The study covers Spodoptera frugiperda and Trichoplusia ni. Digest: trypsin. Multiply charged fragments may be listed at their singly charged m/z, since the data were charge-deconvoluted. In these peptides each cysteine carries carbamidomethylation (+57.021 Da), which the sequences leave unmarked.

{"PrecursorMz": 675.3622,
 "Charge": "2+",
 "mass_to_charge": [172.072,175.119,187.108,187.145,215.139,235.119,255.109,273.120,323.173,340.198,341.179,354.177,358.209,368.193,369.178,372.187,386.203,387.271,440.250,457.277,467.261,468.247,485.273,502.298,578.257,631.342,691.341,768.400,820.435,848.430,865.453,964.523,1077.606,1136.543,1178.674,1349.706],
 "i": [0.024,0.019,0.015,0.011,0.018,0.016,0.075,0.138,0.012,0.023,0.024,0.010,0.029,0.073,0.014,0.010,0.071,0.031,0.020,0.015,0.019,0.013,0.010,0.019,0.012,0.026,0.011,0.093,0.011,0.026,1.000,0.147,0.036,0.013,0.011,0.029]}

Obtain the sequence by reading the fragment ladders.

The precursor m/z of 675.3622 at charge 2+ translates to a neutral mass of 1348.710 Da.

y ions: C-terminus first, starting mass water plus a proton (19.018):
y1 175.119: +156.101 = R
y3 387.271: +212.152 = a gap that fits L/I + V (order open)
y4 502.298: +115.027 = D
y5 631.342: +129.044 = E
y6 768.400: +137.058 = H
y7 865.453: +97.053 = P
y8 964.523: +99.070 = V
y9 1077.606: +113.083 = L/I
MH+ exceeds the last y ion by 272.11, corresponding to a gap, left open

Series: b; read from: N-terminus; start: a proton (1.007):
b2 172.072: +171.065 = a gap that fits G + N (order open)
b3 273.120: +101.048 = T
b4 386.203: +113.083 = L/I
b5 485.273: +99.070 = V
b(n) 848.430: +363.157 = a gap, left open

Partial sequence: [171.065]TLVPHED[212.152]R. Any L could be I.

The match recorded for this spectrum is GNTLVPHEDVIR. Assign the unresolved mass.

- GN: calculated 171.064, observed 171.065
- VI: calculated 212.152, observed 212.152
Whole peptide: calculated 1348.710 Da, measured 1348.710.

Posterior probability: 99%
Ion assignments:
865.453 → y7
964.523 → y8
273.120 → b3
768.400 → y6
255.109 → b3-H2O
368.193 → b4-H2O
386.203 → b4
1077.606 → y9
387.271 → y3
358.209 → a4
631.342 → y5
848.430 → b8
172.072 → b2
502.298 → y4
175.119 → y1
467.261 → b5-H2O
215.139 → internal TL
235.119 → internal PH
457.277 → a5
369.178 → b4-NH3
468.247 → b5-NH3
578.257 → internal PHEDV
820.435 → a8
691.341 → internal PHEDVI
187.145 → internal TL-CO
485.273 → b5